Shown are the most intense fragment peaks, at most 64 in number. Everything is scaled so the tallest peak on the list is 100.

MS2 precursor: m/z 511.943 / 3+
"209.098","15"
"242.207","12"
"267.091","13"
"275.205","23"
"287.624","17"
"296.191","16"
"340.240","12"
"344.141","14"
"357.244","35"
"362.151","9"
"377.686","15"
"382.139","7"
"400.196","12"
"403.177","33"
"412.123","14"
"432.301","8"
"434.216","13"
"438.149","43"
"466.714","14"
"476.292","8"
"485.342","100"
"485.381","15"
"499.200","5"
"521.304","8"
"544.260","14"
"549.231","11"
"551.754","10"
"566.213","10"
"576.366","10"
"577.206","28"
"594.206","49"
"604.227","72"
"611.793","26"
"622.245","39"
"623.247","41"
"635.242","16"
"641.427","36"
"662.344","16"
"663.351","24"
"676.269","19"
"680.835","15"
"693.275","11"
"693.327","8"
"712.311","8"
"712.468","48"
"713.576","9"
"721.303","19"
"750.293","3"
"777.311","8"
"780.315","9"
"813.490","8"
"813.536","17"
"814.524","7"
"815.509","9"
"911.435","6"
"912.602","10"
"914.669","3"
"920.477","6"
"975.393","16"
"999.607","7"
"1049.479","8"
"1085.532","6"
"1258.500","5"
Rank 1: unassigned

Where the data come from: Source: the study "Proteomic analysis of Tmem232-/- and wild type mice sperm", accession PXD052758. Derived from Mus musculus. Sample conditions: material: sperm from caudal epididymis; time: 8 weeks old; multiplexed genotypes: Tmem232 knockout and wild type. Proteins were cut into peptides with trypsin. The data come from timsTOF Pro. Multiply charged fragments may be listed at their singly charged m/z, since the data were charge-deconvoluted.